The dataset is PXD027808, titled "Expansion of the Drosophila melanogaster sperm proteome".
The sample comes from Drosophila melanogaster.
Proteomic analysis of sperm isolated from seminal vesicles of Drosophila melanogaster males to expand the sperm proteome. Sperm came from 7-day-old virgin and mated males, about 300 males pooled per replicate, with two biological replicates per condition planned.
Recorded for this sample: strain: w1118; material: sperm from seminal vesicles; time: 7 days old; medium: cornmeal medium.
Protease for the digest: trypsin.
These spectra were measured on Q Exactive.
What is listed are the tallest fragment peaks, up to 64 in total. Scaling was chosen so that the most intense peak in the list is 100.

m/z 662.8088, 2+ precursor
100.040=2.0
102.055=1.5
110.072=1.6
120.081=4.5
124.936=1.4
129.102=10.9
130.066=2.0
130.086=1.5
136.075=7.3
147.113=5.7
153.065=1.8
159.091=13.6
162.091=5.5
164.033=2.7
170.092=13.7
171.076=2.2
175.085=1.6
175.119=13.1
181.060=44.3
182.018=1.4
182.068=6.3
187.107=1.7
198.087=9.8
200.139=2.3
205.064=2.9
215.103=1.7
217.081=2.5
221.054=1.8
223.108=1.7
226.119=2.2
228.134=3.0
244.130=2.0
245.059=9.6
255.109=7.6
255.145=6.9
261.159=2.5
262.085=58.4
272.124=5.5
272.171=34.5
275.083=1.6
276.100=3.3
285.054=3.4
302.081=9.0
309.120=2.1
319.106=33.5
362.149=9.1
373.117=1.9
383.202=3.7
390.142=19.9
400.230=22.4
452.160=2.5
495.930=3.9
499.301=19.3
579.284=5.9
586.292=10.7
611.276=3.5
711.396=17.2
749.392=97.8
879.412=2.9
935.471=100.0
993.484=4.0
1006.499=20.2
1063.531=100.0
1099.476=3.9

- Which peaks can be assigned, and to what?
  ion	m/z
y(1) +R	175.119
y(2) +P	272.171
y(3) +Q	400.230
y(4) +V	499.301
y(6) +SY	749.392
y(7) +W	935.471
y(8) +A	1006.499
y(9) +G	1063.531
b(2) +NM(+15.99)	262.085
b(3) +G	319.106
b(4) +A	390.142
y(2)-NH3	255.145
y(3)-NH3	383.202
b(2)-CH4SO	198.087
b(2)-NH3	245.059
b(3)-CH4SO	255.109
b(3)-NH3	302.081
b(4)-NH3	373.117
a(4)	362.149
int(VQ-CO)	200.139
int(M(+15.99)G)	205.064
int(QP)	226.119
int(VQ)	228.134
int(M(+15.99)GA)	276.100
imm(Y)	136.075
imm(W)	159.091

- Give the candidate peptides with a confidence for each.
  NM(+15.99)GAWSYVQPR
Assignment confidence: 99%

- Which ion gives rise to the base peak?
  m/z 935.471 is y(7): the last 7 residues (WSYVQPR), charge 1+.

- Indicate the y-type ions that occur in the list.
  y1, y2, y3, y4, y6, y7, y8 and y9.

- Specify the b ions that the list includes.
  b2, b3 and b4.